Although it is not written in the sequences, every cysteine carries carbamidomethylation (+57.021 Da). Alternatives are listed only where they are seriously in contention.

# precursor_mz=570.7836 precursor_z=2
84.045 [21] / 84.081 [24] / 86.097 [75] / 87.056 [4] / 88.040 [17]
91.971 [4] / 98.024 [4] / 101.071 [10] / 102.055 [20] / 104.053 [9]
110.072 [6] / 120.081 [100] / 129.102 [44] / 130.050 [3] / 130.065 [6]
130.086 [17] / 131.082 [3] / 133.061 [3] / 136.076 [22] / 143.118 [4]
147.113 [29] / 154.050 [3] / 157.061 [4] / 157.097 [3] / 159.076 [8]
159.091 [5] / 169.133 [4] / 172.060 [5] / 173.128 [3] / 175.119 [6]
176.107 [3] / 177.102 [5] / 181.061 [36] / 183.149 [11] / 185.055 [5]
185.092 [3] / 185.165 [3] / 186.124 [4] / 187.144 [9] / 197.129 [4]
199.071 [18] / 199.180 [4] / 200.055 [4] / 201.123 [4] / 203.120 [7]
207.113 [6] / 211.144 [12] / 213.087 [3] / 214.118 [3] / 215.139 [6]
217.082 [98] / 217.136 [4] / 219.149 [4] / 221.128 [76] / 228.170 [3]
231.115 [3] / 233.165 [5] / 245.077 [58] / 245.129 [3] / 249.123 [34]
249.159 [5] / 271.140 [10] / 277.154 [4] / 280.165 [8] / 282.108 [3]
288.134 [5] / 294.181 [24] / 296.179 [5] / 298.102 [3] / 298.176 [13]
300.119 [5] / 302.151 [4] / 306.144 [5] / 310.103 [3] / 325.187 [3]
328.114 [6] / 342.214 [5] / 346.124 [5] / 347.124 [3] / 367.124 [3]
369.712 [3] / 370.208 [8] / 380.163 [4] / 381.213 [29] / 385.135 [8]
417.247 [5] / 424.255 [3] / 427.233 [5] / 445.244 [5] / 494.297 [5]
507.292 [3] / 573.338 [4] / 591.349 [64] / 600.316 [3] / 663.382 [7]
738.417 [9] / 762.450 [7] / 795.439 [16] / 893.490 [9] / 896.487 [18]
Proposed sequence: DETGFPLSFK
Confidence: very strong, 99%
Modifications: none
Molecular formula: C53H77N11O17
Theoretical neutral mass: 1139.5499 Da
Bonds covered: 8 of 9
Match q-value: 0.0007
What each peak is: {"y1": 147.113, "y2": 294.181, "y3": 381.213, "y4": 494.297, "y5": 591.349, "y5++": 296.179, "y6": 738.417, "y6++": 369.712, "y7": 795.439, "y8": 896.487, "b2": 245.077, "b3": 346.124, "y1-H2O": 129.102, "y1-NH3": 130.086, "y2-NH3": 277.154, "y5-H2O": 573.338, "b3-H2O": 328.114, "b4-H2O": 385.135, "a1": 88.040, "a2": 217.082, "int(TG-CO)": 131.082, "int(TG)": 159.076, "int(LS-CO)": 173.128, "int(PL-CO)": 183.149, "int(LS)": 201.123, "int(PL)": 211.144, "int(FP-CO)": 217.136, "int(FP)": 245.129, "int(PLS-H2O)": 280.165, "int(TGF-H2O)": 288.134, "int(PLS)": 298.176, "int(GFP)": 302.151, "int(TGF)": 306.144, "int(FPLS)": 445.244, "immonium E-H2O": 84.045, "immonium K-NH3": 84.081, "immonium L/I": 86.097, "immonium E": 102.055, "immonium F": 120.081}

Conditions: Peptides were produced with trypsin as the protease. Instrument = Q Exactive; fragmentation = HCD.